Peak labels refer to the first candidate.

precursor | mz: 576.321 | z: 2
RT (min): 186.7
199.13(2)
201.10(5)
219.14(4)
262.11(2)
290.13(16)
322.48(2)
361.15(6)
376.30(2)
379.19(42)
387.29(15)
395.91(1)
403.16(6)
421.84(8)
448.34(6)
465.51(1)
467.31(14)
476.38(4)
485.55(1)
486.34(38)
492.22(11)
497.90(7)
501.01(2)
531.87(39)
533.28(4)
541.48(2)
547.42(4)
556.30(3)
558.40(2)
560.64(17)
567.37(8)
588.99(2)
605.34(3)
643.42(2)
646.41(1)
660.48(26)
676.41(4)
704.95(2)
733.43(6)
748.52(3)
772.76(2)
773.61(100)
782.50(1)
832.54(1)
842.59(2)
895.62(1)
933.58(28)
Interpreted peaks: 201.10 -> y2-H2O; 219.14 -> y2; 361.15 -> y3-H2O; 379.19 -> y3; 448.34 -> a2; 476.38 -> b2; 492.22 -> y4; 547.42 -> b3; 567.37 -> precursor-H2O 2+; 605.34 -> y5; 660.48 -> b4; 676.41 -> y6; 773.61 -> b5; 933.58 -> b6
Peptide matches:
* [TMT6plex]-FVALIC[Carbamidomethyl]EA | very strong
Share of listed intensity explained: 55%
Bond coverage: 5 of 7
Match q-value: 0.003
Protein match: Coronin-1A (CORO1A, P31146)
Precursor neutral mass: 1150.627 Da
Cleavage: one end was not made by the enzyme
Order not fixed by the main ion series: F1-V2, E7-A8

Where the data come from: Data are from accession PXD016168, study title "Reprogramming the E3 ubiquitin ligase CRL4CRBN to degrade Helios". The sample was obtained from Homo sapiens. The sample: run type: fraction series; strain: Jurkat; material: cells; health: T-cell acute lymphoblastic leukemia cell line; time: 4 hours; tmt channels: vehicle (DMSO) x3, ALV1 1 µM, ALV2 1 µM; fraction: 23. Proteins were digested with trypsin. The instrument in this experiment was Orbitrap Fusion Lumos; ions were fragmented by CID. Fragments were measured at unit resolution, so match them within 0.5 m/z.